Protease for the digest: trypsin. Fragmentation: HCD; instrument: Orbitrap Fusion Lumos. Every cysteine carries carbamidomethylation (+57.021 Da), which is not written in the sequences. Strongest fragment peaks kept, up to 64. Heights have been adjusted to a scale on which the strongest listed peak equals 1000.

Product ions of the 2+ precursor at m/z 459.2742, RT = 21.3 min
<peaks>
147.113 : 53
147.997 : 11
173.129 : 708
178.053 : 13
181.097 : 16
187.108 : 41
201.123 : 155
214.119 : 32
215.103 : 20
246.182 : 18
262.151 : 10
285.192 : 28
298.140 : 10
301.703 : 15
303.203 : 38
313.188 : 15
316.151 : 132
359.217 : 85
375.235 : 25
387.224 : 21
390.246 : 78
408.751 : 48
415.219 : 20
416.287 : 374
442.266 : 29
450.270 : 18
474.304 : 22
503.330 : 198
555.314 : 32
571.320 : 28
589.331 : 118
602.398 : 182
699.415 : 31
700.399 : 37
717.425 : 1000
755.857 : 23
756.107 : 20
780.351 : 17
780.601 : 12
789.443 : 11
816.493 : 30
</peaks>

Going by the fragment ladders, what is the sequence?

A precursor at m/z 459.2742 with charge 2+ means a neutral mass of 916.534 Da.

Stepping through the y ions from the C-terminus, beginning from water plus a proton (19.018):
y1 147.113: +128.095 = K
y3 390.246: +243.133 = tentatively D + K, or R + S, order unknown
y4 503.330: +113.084 = L/I
y5 602.398: +99.068 = V
y6 717.425: +115.027 = D
y7 816.493: +99.068 = V
What remains between the final y ion and the whole peptide (MH+)? 101.05 = T

b ladder, starting at 1.007 for a proton, read from the N-terminus:
b2 201.123: +200.116 = tentatively L/I + S, or T + V, order unknown
b3 316.151: +115.028 = D
b4 415.219: +99.068 = V

Result: TVDVL<gap 243.133>K, incomplete where a mass is shown. I and L are not distinguished.

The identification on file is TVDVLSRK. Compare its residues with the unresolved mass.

243.133 = SR (calculated 243.133)
Calculated mass 916.534 Da; observed 916.534 Da.

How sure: secure
Assigned peaks: 147.11 -> y1 | 173.13 -> a2 | 187.11 -> int VD-CO | 201.12 -> b2 | 215.10 -> int VD | 298.14 -> b3-H2O | 301.70 -> y5²⁺ | 316.15 -> b3 | 359.22 -> y6²⁺ | 387.22 -> a4 | 390.25 -> y3 | 408.75 -> y7²⁺ | 415.22 -> b4 | 450.27 -> precursor-H2O²⁺ | 503.33 -> y4 | 602.40 -> y5 | 699.42 -> y6-H2O | 700.40 -> y6-NH3 | 717.43 -> y6 | 816.49 -> y7